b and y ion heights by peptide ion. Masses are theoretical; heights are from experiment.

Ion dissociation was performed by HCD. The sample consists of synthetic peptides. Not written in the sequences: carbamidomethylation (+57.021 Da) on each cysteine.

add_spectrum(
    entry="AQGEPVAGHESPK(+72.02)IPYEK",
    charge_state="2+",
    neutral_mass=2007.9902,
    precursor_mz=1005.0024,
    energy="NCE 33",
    data={147.1128: (79, "y1"), 200.1030: (193, "b2"), 257.1244: (138, "b3"), 276.1554: (180, "y2"), 386.1670: (79, "b4"), 439.2187: (114, "y3"), 536.2715: (1000, "y4"), 649.3555: (64, "y5"), 812.4225: (77, "y14^2"), 847.4057: (81, "b9"), 946.5244: (85, "y7"), 976.4483: (80, "b10"), 1033.5564: (79, "y8"), 1063.4803: (128, "b11"), 1299.6580: (38, "y10"), 1356.6794: (36, "y11"), 1360.6492: (97, "b13"), 1427.7166: (81, "y12"), 1473.7333: (140, "b14"), 1623.8376: (40, "y14")}
)

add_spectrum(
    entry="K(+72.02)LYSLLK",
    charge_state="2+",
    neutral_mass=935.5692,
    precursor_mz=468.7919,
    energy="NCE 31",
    data={147.1128: (617, "y1"), 260.1969: (379, "y2"), 314.2074: (374, "b2"), 339.1971: (20, "b5^2"), 373.2809: (105, "y3"), 460.3130: (307, "y4"), 477.2708: (182, "b3"), 564.3028: (83, "b4"), 623.3763: (1000, "y5"), 677.3868: (36, "b5"), 736.4603: (413, "y6"), 790.4709: (24, "b6")}
)

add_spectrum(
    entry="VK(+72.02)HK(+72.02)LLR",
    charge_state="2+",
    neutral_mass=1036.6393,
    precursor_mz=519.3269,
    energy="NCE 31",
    data={175.1190: (359, "y1"), 288.2030: (131, "y2"), 300.1918: (244, "b2"), 369.7347: (649, "y5^2"), 375.7291: (16, "b5^2"), 401.2871: (112, "y3"), 437.2507: (104, "b3"), 469.7927: (447, "y6^2"), 601.4032: (320, "y4"), 637.3668: (27, "b4"), 738.4621: (1000, "y5"), 750.4509: (34, "b5"), 863.5349: (34, "b6"), 938.5782: (71, "y6")}
)

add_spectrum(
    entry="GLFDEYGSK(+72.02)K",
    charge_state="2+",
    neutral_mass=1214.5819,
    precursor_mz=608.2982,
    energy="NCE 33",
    data={147.1128: (119, "y1"), 171.1128: (315, "b2"), 318.1812: (46, "b3"), 347.2289: (342, "y2"), 433.2082: (37, "b4"), 434.2609: (220, "y3"), 491.2824: (745, "y4"), 523.2455: (44, "y8^2"), 654.3457: (776, "y5"), 783.3883: (586, "y6"), 898.4153: (1000, "y7"), 1045.4836: (716, "y8")}
)

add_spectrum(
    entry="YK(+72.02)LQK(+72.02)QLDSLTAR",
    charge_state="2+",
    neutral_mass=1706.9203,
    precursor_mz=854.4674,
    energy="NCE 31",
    data={175.1190: (206, "y1"), 246.1561: (151, "y2"), 347.2037: (167, "y3"), 364.1867: (1000, "b2"), 452.2484: (17, "y8^2"), 460.2878: (53, "y4"), 477.2708: (343, "b3"), 547.3198: (344, "y5"), 552.3064: (11, "y9^2"), 605.3293: (106, "b4"), 616.3357: (32, "y10^2"), 662.3468: (251, "y6"), 672.8777: (7, "y11^2"), 731.8930: (4, "b11^2"), 767.4116: (18, "b12^2"), 772.9358: (35, "y12^2"), 775.4308: (227, "y7"), 805.4454: (31, "b5"), 903.4894: (358, "y8"), 933.5040: (28, "b6"), 1046.5880: (20, "b7"), 1103.6055: (336, "y9"), 1161.6150: (14, "b8"), 1231.6641: (312, "y10"), 1344.7482: (468, "y11"), 1544.8643: (10, "y12")}
)

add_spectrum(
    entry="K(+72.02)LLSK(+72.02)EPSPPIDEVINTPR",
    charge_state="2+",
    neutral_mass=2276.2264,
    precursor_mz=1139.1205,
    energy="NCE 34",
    data={175.1190: (36, "y1"), 272.1717: (71, "y2"), 314.2074: (239, "b2"), 373.2194: (38, "y3"), 427.2915: (203, "b3"), 487.2623: (70, "y4"), 514.3235: (44, "b4"), 577.3142: (11, "y10^2"), 600.3464: (63, "y5"), 625.8406: (111, "y11^2"), 699.4148: (44, "y6"), 714.4396: (19, "b5"), 717.8830: (16, "y13^2"), 828.4574: (160, "y7"), 843.4822: (44, "b6"), 943.4843: (45, "y8"), 1056.5684: (12, "y9"), 1153.6212: (59, "y10"), 1250.6740: (309, "y11"), 1337.7059: (64, "y12"), 1434.7587: (1000, "y13"), 1563.8013: (131, "y14"), 1763.9174: (46, "y15"), 1850.9495: (68, "y16"), 1964.0334: (15, "y17")}
)

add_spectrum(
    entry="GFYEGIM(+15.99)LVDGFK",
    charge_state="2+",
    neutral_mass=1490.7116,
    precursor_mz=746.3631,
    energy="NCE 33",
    data={147.1128: (434, "y1"), 205.0972: (540, "b2"), 294.1812: (133, "y2"), 351.2027: (1000, "y3"), 368.1605: (344, "b3"), 466.2296: (890, "y4"), 497.2031: (51, "b4"), 565.2980: (496, "y5"), 678.3821: (588, "y6"), 825.4175: (649, "y7"), 938.5016: (128, "y8"), 995.5230: (930, "y9"), 1124.5657: (383, "y10"), 1287.6289: (174, "y11")}
)

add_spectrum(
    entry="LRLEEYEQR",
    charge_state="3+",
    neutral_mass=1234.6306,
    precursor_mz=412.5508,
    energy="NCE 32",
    data={135.5999: (7, "b2^2"), 175.1190: (466, "y1"), 216.6137: (2, "y3^2"), 256.6632: (85, "b4^2"), 270.1924: (257, "b2"), 298.1454: (138, "y4^2"), 303.1775: (1000, "y2"), 321.1845: (74, "b5^2"), 383.2765: (181, "b3"), 402.7162: (9, "b6^2"), 432.2201: (963, "y3"), 467.2375: (11, "b7^2"), 483.7300: (11, "y7^2"), 512.3191: (595, "b4"), 561.7805: (87, "y8^2"), 595.2834: (500, "y4"), 641.3617: (816, "b5"), 724.3260: (83, "y5"), 804.4250: (119, "b6"), 853.3687: (4, "y6"), 933.4677: (26, "b7")}
)

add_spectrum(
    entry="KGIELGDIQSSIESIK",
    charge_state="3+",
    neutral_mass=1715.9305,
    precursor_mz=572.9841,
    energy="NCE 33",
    data={147.1128: (376, "y1"), 260.1969: (99, "y2"), 347.2289: (448, "y3"), 428.2504: (88, "b4"), 476.2715: (182, "y4"), 541.3344: (90, "b5"), 589.3555: (103, "y5"), 598.3559: (69, "b6"), 676.3876: (134, "y6"), 713.3828: (1000, "b7"), 763.4196: (580, "y7"), 826.4669: (231, "b8"), 891.4782: (127, "y8")}
)